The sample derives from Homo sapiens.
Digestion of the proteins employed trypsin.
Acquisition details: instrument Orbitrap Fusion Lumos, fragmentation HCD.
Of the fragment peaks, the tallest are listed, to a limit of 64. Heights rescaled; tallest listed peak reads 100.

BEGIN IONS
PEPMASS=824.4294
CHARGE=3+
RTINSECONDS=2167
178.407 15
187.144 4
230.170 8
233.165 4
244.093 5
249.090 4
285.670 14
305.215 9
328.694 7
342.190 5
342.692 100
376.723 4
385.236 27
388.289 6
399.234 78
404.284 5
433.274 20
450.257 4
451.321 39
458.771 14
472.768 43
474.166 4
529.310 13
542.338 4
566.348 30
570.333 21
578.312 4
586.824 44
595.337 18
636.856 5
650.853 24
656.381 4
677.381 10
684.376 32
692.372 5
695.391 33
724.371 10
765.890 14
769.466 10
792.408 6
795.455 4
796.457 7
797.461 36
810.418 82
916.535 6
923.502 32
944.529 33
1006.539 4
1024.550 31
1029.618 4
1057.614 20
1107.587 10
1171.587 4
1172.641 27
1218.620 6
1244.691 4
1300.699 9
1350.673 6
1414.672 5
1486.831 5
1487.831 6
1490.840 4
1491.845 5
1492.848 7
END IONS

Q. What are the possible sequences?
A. [TMTpro]-QHNIFLDQM[Oxidation]TIDEDK[TMTpro] (very strong)

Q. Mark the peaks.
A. {"342.692": "b(3)²⁺", "810.418": "y(4)", "399.234": "b(4)²⁺", "586.824": "b(7)²⁺", "472.768": "b(5)²⁺", "451.321": "y(1)", "797.461": "b(4)", "944.529": "b(5)", "695.391": "y(3)", "684.376": "b(3)", "923.502": "y(5)", "1024.550": "y(6)", "566.348": "y(2)", "1172.641": "b(7)", "650.853": "b(8)²⁺", "570.333": "b(2)", "433.274": "b(1)", "1057.614": "b(6)", "765.890": "b(10)-H2O²⁺", "285.670": "b(2)²⁺", "529.310": "b(6)²⁺", "677.381": "y(3)-H2O", "1107.587": "y(7)-CH4SO", "724.371": "b(9)²⁺", "769.466": "a(4)", "1300.699": "b(8)", "305.215": "whole tag", "916.535": "a(5)", "1350.673": "y(9)-CH4SO", "792.408": "y(4)-H2O", "244.093": "int. DQ", "1414.672": "y(9)", "1006.539": "y(6)-H2O", "1171.587": "y(7)", "656.381": "a(3)", "249.090": "int. M[Oxidation]T", "542.338": "a(2)", "578.312": "b(7)-NH3²⁺", "1029.618": "a(6)"}